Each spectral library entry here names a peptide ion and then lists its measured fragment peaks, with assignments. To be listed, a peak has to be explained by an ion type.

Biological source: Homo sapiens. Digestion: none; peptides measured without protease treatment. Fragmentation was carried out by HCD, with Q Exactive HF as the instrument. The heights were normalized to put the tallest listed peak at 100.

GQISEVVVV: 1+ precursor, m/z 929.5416
72.082 (17) (imm V) / 86.098 (37) (imm L/I) / 101.072 (13) (imm Q) / 186.089 (100) (b2) / 199.146 (23) (y2-H2O) / 217.157 (11) (y2)
298.142 (28) (int(SEV-H2O)) / 299.174 (42) (b3) / 312.158 (19) (int(ISE-H2O)) / 316.153 (62) (int(SEV)) / 328.190 (10) (int(EVV)) / 330.169 (16) (int(ISE))
368.196 (12) (b4-H2O) / 369.180 (9) (b4-NH3) / 386.207 (12) (b4) / 415.223 (49) (int(SEVV)) / 429.238 (33) (int(ISEV)) / 497.239 (30) (b5-H2O)
515.251 (24) (b5) / 586.324 (21) (a6) / 596.309 (34) (b6-H2O) / 597.292 (12) (b6-NH3) / 614.320 (52) (b6) / 685.394 (11) (a7)
695.378 (18) (b7-H2O) / 696.362 (11) (b7-NH3) / 713.388 (27) (b7)
Confidence in the match: confident

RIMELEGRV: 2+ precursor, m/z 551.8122
84.046 (32) (imm E-H2O) / 86.098 (100) (imm L/I) / 102.056 (15) (imm E) / 112.088 (18) (imm R-NH3) / 118.088 (8) (y1) / 257.163 (14) (y2-NH3)
270.194 (8) (b2) / 331.212 (39) (y3) / 493.271 (28) (b8²⁺) / 530.278 (13) (b4) / 543.297 (68) (precursor-NH3²⁺) / 573.341 (18) (y5)
643.371 (9) (b5) / 744.415 (13) (a6) / 755.382 (7) (b6-NH3) / 772.410 (46) (b6) / 829.429 (10) (b7) / 833.424 (18) (y7)
946.506 (13) (y8)
Confidence in the match: confident

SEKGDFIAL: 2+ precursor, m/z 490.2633
84.082 (16) (imm K-NH3) / 86.098 (100) (imm L/I) / 102.056 (4) (imm E) / 120.082 (11) (imm F) / 132.103 (62) (y1) / 185.130 (3) (y2-H2O)
189.089 (4) (a2) / 203.141 (43) (y2) / 217.084 (4) (b2) / 320.127 (4) (int(GDF)) / 433.213 (3) (int(GDFI)) / 448.223 (6) (int(KGDF))
517.231 (6) (b5) / 636.304 (3) (a6) / 664.300 (24) (b6) / 749.390 (4) (a7) / 777.384 (8) (b7) / 848.423 (3) (b8)
Confidence in the match: confident

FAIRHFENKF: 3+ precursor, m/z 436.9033
102.056 (2) (imm E) / 110.073 (4) (imm H) / 120.082 (100) (imm F) / 166.088 (10) (y1) / 191.120 (10) (a2) / 219.115 (4) (b2)
243.148 (3) (int(NK)) / 294.184 (2) (y2) / 313.186 (2) (b5²⁺) / 341.233 (2) (int(AIR)) / 408.229 (2) (y3) / 451.243 (2) (b7²⁺)
478.293 (2) (int(AIRH)) / 488.302 (2) (b4) / 545.798 (3) (y8²⁺) / 563.799 (3) (b9-NH3²⁺) / 572.806 (5) (y9-NH3²⁺) / 581.317 (7) (y9²⁺)
597.368 (1) (a5) / 625.363 (5) (b5) / 901.477 (1) (b7)
Confidence in the match: confident

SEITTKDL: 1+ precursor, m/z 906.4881
84.082 (25) (imm K-NH3) / 86.098 (43) (imm L/I) / 189.089 (8) (a2) / 197.131 (4) (int(IT-H2O)) / 212.141 (16) (int(TK-H2O)) / 215.141 (16) (int(IT))
217.084 (65) (b2) / 230.152 (100) (int(TK)) / 244.131 (8) (int(KD)) / 302.174 (4) (a3) / 313.190 (11) (int(TTK-H2O)) / 327.169 (5) (int(TKD-H2O))
330.169 (45) (b3) / 331.201 (24) (int(TTK)) / 345.181 (17) (int(TKD)) / 357.218 (5) (y3-H2O) / 375.227 (70) (y3) / 413.207 (35) (b4-H2O)
431.218 (40) (b4) / 446.228 (23) (int(TTKD)) / 458.263 (5) (y4-H2O) / 476.275 (41) (y4) / 514.255 (42) (b5-H2O) / 532.266 (8) (b5)
559.315 (11) (y5-H2O) / 577.325 (38) (y5) / 690.408 (16) (y6) / 757.381 (5) (b7-H2O) / 775.392 (40) (b7) / 888.473 (8) (precursor-H2O)
Confidence in the match: confident

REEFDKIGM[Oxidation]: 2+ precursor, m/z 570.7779
84.046 (8) (imm E-H2O) / 84.082 (100) (imm K-NH3) / 86.098 (42) (imm L/I) / 88.041 (5) (imm D) / 102.056 (8) (imm E) / 112.088 (4) (imm R-NH3)
120.082 (21) (imm F) / 159.078 (18) (y2-CH4SO) / 166.055 (20) (y1) / 223.077 (34) (y2) / 336.162 (4) (y3) / 394.193 (4) (b6-H2O²⁺)
415.197 (4) (b3) / 450.737 (16) (b7-H2O²⁺) / 459.742 (18) (b7²⁺) / 488.255 (11) (b8²⁺) / 538.777 (49) (precursor-CH4SO²⁺) / 561.771 (6) (precursor-H2O²⁺)
562.267 (12) (b4) / 677.294 (26) (b5) / 805.390 (25) (b6) / 890.481 (5) (a7) / 918.474 (6) (b7)
Confidence in the match: confident